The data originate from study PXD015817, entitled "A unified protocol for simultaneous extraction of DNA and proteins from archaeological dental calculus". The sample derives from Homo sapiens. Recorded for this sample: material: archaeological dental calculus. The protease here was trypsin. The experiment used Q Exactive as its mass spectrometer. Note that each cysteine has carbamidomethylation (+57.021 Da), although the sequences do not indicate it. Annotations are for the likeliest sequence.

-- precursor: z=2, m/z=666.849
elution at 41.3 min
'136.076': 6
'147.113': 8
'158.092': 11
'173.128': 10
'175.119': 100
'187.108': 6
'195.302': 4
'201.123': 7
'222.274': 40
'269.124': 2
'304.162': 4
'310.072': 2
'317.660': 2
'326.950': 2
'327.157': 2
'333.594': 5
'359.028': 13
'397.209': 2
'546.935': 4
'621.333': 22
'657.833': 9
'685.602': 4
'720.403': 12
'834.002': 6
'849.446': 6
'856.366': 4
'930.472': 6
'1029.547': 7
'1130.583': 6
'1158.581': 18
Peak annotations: 175.12 = y1 | 621.33 = y5 | 1158.58 = b10 | 720.40 = y6 | 158.09 = y1-17 | 1029.55 = b9 | 849.45 = y7 | 930.47 = b8 | 1130.58 = a10 | 304.16 = y2
Proposed sequence: EPTRQ(+0.98)VFAVQ(+0.98)R (prob. 99%)
Modified residues: deamidation on Q5 and deamidation on Q10 | Intensity explained: 59% | Backbone bonds with an ion: 6 of 10 | Protein: Neutrophil elastase (ELANE, P08246) | Protein positions: 93-103 | Measured neutral mass: 1331.683 Da | Residues the ladder does not order: E1-R4, F7-A8